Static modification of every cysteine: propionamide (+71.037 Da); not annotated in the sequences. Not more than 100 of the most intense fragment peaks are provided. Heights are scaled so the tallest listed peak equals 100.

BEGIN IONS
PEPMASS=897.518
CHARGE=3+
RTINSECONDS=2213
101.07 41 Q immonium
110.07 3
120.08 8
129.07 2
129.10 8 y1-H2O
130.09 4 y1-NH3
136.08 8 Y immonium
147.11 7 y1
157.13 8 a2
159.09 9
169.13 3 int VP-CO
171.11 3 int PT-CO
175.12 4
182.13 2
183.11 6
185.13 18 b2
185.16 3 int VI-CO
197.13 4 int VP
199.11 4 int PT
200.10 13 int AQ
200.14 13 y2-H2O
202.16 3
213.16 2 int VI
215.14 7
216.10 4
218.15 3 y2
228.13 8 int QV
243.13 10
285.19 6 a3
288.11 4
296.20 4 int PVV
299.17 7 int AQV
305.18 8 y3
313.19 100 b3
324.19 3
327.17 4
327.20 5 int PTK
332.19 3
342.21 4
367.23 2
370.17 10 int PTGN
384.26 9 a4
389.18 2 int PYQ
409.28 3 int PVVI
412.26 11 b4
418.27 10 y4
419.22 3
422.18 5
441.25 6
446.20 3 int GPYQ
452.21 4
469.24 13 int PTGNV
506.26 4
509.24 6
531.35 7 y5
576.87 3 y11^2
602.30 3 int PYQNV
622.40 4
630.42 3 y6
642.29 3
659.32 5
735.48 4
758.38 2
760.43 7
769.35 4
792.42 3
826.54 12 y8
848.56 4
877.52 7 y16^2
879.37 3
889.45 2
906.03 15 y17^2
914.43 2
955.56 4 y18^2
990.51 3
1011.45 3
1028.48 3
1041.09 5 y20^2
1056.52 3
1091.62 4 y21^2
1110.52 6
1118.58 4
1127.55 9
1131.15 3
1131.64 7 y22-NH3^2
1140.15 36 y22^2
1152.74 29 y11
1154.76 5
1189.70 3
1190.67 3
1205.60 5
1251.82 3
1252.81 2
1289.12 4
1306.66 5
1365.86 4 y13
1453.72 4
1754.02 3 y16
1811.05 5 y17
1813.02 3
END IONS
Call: IAQVPTGNVGPYQNVPTKPVVILSAK (confidence 0.99)
Modifications: none | Monoisotopic mass: 2689.5167 Da | Matched intensity: 69% | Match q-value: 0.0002 | Observed mass: 2689.532 Da

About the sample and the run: Protease used: trypsin. Acquisition was done on Q Exactive.